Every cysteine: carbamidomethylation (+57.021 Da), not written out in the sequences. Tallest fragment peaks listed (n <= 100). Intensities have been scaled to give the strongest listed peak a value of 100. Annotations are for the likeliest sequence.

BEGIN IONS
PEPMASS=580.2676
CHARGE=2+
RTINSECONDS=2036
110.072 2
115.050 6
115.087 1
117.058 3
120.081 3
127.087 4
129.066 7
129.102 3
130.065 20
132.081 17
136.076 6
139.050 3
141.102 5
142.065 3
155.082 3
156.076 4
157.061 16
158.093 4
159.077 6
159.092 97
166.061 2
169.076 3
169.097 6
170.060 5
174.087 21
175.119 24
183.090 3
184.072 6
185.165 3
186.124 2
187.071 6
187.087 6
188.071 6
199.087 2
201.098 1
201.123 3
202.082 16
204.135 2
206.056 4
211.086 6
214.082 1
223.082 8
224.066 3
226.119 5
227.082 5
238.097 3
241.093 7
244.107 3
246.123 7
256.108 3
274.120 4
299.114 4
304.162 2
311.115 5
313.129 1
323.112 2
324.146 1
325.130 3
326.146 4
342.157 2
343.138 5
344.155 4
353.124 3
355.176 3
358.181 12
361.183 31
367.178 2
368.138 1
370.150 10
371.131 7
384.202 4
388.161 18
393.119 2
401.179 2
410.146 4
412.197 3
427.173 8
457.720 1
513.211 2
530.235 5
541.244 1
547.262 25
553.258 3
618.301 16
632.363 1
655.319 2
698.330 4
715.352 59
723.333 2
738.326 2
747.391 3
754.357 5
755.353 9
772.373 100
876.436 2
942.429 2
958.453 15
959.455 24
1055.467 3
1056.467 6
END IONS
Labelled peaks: y(1) +R = 175.12, y(2) +E = 304.16, y(3) +G = 361.18, y(4) +W = 547.26, y(5) +A = 618.30, y(6) +P = 715.35, y(6)^2+ = 358.18, y(7) +G = 772.37, y(8) +W = 958.45, b(2) +NS = 202.08, b(3) +W = 388.16, y(1)-NH3 = 158.09, y(3)-NH3 = 344.16, y(4)-NH3 = 530.24, y(6)-NH3 = 698.33, y(7)-H2O = 754.36, y(7)-NH3 = 755.35, b(2)-H2O = 184.07, b(3)-H2O = 370.15, b(3)-NH3 = 371.13, b(4)-H2O = 427.17, a(2) = 174.09, int(GP-CO) = 127.09, int(PA-CO) = 141.10, int(GP) = 155.08, int(GE-CO) = 159.08, int(PA) = 169.10, int(GE) = 187.07, int(GPA) = 226.12, int(WG) = 244.11, int(SW-CO) = 246.12, int(SW-H2O) = 256.11, int(SW) = 274.12, int(PAW) = 355.18, int(WGPA) = 412.20, int(PAWGE) = 541.24, imm. W = 159.09
Top candidate: NSWGPAWGER 99%
Modified residues: none
Precursor error: -0.0 ppm
Matched intensity: 67%
Protein: Tubulointerstitial nephritis antigen-like (TINAGL1, Q9GZM7)
Position in protein: 425-434

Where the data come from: The sample was obtained from Homo sapiens. The method of fragmentation was HCD.